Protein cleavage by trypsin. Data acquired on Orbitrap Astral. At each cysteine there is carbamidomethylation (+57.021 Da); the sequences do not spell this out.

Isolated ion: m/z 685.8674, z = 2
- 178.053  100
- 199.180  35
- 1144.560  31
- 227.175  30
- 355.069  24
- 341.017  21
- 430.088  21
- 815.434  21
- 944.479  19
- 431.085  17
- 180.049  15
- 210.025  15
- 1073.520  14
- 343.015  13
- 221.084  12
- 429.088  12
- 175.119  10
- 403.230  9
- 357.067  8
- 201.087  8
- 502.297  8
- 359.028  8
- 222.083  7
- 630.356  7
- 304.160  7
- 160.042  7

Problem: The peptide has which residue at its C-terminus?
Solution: R, that is, arginine.

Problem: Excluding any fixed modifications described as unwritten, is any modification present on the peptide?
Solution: None.

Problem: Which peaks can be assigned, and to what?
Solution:
mz,ion
175.119,y1 +R
304.160,y2 +E
403.230,y3 +V
502.297,y4 +V
630.356,y5 +Q
815.434,y7 +GQ
944.479,y8 +E
1073.520,y9 +E
1144.560,y10 +A
227.175,b2 +LL
199.180,a2

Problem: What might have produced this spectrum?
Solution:
* LLAEEGQQVVER [very strong]